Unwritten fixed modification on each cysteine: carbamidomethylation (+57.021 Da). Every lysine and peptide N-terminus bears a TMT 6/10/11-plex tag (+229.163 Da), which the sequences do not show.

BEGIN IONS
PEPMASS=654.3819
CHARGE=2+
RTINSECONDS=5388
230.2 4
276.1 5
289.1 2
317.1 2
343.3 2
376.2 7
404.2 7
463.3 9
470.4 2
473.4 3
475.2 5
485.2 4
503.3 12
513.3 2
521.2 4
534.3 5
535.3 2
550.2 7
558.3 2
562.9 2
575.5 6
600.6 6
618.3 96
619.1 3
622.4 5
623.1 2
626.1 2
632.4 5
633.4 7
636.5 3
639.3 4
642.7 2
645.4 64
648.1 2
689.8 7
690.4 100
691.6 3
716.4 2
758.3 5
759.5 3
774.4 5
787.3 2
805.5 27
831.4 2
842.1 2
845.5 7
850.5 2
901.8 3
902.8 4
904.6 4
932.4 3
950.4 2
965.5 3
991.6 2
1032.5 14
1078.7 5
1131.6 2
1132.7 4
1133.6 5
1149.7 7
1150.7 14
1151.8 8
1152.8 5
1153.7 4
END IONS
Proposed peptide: SSVN(deam)GVASK
Confidence in the match: 0.99
Modified residues: deamidation on N4
Elemental formula: C50[13C]8H100N12[15N]2O19
Theoretical neutral mass: 1306.7498 Da
Mass error: -0.4 ppm
Bonds covered: 8 of 8
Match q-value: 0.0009
Protein: Methylcrotonoyl-CoA carboxylase subunit alpha, mitochondrial (Mccc1, Q5I0C3)
Residues: 596-604
Organism: Rattus norvegicus
Labelled peaks:
a1: 289.1
b2: 404.2
y2: 463.3
b3-18: 485.2
b3: 503.3
y3: 534.3
y3 iso1: 535.3
b4: 618.3
b4 iso1: 619.1
y4: 633.4
prec-18^2: 645.4
y5: 690.4
y5 iso1: 691.6
b6: 774.4
y6: 805.5
b7: 845.5
b8: 932.4
y8: 991.6

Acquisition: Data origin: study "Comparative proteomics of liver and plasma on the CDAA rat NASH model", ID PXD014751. Sample species: Rattus norvegicus. Sample details: strain: Han Wistar (RjHan:WI); time: 12 weeks on diet; diet: CDAA and CSAA animals mixed in one TMT plex. Digestion of the proteins employed trypsin. MS/MS on Orbitrap Fusion Lumos, fragmentation by CID. Low-resolution MS/MS; allow 0.5 m/z on fragment masses.